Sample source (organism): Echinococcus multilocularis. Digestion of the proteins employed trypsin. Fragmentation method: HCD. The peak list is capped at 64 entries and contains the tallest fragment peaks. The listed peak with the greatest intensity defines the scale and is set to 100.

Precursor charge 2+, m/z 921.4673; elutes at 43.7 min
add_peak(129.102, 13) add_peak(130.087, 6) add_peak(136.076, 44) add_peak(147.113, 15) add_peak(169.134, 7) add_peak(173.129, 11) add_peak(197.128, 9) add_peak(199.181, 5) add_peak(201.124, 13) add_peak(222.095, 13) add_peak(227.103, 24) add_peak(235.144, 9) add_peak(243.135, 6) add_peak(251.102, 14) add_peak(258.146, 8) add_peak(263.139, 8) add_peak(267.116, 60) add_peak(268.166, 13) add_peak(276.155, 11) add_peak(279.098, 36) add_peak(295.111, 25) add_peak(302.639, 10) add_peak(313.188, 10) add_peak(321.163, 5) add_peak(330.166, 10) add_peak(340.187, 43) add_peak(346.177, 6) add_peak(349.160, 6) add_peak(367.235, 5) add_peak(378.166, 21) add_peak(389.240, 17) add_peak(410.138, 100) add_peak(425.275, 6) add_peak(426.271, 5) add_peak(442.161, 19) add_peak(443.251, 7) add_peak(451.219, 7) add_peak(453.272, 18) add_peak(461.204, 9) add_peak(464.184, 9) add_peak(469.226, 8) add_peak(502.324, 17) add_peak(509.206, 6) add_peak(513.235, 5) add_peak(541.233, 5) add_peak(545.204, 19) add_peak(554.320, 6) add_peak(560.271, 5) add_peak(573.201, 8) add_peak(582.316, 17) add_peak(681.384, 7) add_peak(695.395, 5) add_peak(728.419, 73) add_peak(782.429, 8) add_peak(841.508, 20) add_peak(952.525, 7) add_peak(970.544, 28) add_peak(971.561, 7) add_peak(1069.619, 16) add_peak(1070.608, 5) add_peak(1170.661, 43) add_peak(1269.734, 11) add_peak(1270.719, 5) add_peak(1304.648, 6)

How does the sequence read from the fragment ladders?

The uncharged mass of the precursor at m/z 921.4673 (2+) is 1840.920 Da.

Here is the y series, read from the C-terminus and starting from water plus a proton (19.018):
y1 147.113: +128.095 = K
y2 276.155: +129.042 = E
y3 389.240: +113.085 = L/I
y4 502.324: +113.084 = L/I
y6 728.419: +226.095 = a gap (could be E + P, in either order)
y7 841.508: +113.089 = L/I
y8 970.544: +129.036 = E
y9 1069.619: +99.075 = V
y10 1170.661: +101.042 = T
y11 1269.734: +99.073 = V
Difference between MH+ and the last y ion: 572.19 = a stretch of undetermined residues

b series, read from the N-terminus, beginning at a proton (1.007):
b2 295.111: +294.104 = a gap (could be F + M(+15.99), or M + Y, in either order)
b3 410.138: +115.027 = D
b4 573.201: +163.063 = Y

Sequence with mass gaps: {294.104}DYVTVEL{226.095}LLEK. Mass does not tell L from I, so L stands for either.

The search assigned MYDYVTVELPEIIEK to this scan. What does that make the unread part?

294.104 = MY (calculated 294.104)
226.095 = PE (calculated 226.095)
Calculated mass 1840.917 Da; observed 1840.920 Da.

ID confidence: near certain, 99%
Interpreted peaks: 129.102 y1-H2O; 130.087 y1-NH3; 136.076 imm. Y; 147.113 y1; 173.129 internal VT-CO; 201.124 internal VT; 227.103 internal PE; 235.144 internal YV-CO; 243.135 internal EL; 251.102 internal YD-CO; 258.146 y2-H2O; 263.139 internal YV; 267.116 a2; 276.155 y2; 279.098 internal YD; 295.111 b2; 330.166 internal TVE; 340.187 internal ELP; 378.166 internal DYV; 389.240 y3; 410.138 b3; 442.161 internal YDY; 443.251 internal TVEL; 453.272 internal LPEI; 469.226 internal ELPE; 502.324 y4; 541.233 internal YDYV; 545.204 a4; 573.201 b4; 582.316 internal PEIIE; 728.419 y6; 841.508 y7; 970.544 y8; 1069.619 y9; 1170.661 y10; 1269.734 y11